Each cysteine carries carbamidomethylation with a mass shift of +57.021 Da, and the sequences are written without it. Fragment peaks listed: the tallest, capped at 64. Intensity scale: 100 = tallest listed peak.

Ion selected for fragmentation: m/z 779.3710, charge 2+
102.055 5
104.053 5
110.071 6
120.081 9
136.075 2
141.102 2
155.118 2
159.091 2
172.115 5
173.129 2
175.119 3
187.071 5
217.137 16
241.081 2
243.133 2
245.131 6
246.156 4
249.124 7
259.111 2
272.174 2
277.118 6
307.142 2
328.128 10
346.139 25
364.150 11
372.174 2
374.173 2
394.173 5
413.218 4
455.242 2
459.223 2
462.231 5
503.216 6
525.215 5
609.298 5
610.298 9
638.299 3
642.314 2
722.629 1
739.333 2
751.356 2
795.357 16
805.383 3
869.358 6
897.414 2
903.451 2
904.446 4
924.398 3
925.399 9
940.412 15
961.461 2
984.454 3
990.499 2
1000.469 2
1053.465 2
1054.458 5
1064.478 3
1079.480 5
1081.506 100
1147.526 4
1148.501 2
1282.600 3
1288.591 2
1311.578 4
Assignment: EFSIPSFTSICGGR
ID confidence: probable
Modifications: only the fixed ones
Calculated monoisotopic mass: 1556.7293 Da
Error: -1.2 ppm
Cleavages seen: 6 of 13
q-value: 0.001
Precursor neutral mass: 1556.727 Da
Residues the ladder does not order: E1-F2, F7-G13
Marked peaks: 102.055 [a1], 120.081 [imm F], 175.119 [y1], 249.124 [a2], 259.111 [b2-H2O], 277.118 [b2], 346.139 [b3-H2O], 364.150 [b3], 459.223 [b4-H2O], 897.414 [y8], 984.454 [y9], 1064.478 [y10-NH3], 1081.506 [y10]

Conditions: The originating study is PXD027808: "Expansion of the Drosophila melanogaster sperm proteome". This one is from Drosophila melanogaster. Cleavage enzyme: trypsin. Instrument | Q Exactive.